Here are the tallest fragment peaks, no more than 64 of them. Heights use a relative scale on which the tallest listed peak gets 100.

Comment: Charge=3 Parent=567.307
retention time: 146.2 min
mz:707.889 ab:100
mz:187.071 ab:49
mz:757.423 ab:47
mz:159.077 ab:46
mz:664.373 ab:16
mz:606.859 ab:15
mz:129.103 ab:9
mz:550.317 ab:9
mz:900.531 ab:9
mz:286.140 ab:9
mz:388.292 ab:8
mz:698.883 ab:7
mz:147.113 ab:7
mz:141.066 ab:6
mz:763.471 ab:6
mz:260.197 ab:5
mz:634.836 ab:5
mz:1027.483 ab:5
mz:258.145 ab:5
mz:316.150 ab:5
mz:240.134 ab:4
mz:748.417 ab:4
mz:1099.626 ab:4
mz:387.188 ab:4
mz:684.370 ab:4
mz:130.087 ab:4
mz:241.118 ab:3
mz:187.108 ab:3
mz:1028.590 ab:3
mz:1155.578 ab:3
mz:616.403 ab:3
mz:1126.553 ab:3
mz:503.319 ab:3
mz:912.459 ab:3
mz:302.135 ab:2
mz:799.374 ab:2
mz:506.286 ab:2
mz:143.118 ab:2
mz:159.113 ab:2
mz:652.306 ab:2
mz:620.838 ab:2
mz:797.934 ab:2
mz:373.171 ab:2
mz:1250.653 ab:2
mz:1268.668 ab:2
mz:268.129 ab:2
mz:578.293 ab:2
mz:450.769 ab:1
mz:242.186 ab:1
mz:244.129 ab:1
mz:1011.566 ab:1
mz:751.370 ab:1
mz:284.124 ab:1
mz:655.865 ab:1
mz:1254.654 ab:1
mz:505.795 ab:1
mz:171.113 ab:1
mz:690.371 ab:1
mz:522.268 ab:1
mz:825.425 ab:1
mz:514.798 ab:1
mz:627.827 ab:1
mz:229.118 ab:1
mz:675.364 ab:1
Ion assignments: 147.11 [y1], 260.20 [y2], 388.29 [y3], 503.32 [y4], 616.40 [y5], 763.47 [y6], 900.53 [y7], 450.77 [y7 2+], 1028.59 [y8], 514.80 [y8 2+], 1099.63 [y9], 550.32 [y9 2+], 606.86 [y10 2+], 664.37 [y11 2+], 707.89 [y12 2+], 757.42 [y13 2+], 187.07 [b2], 286.14 [b3], 373.17 [b4], 129.10 [y1-H2O], 130.09 [y1-NH3], 242.19 [y2-H2O], 1011.57 [y8-NH3], 505.80 [y8-H2O 2+], 506.29 [y8-NH3 2+], 655.87 [y11-NH3 2+], 698.88 [y12-H2O 2+], 748.42 [y13-H2O 2+], 268.13 [b3-H2O], 159.08 [a2], 258.15 [a3], 143.12 [int AV-CO], 159.11 [int VS-CO], 171.11 [int AV], 187.11 [int VS], 229.12 [int DL], 244.13 [int DK], 284.12 [int VSD-H2O], 302.14 [int VSD], 316.15 [int SDL], 387.19 [int SDLA]
Call: DAVSDLAQHFLDKIK 0.99
Modifications: none
Chemical formula: C76H122N20O24
Backbone bonds with an ion: 13 of 14
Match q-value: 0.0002
Source protein: T-complex protein 1 subunit delta (CCT4, Q9VK69)
Residues: 301-315
Taxon: Drosophila melanogaster
Stretches of unproven order: D1-A2

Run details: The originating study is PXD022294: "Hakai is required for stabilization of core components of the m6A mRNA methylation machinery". Sampled organism(s): Drosophila melanogaster. Recorded for this sample: strain: S2R+; material: cells; silac mix: Hakai knockdown (heavy) vs lacZ control knockdown (light), forward. The proteins were cleaved with trypsin. These are HCD spectra acquired on Q Exactive Plus.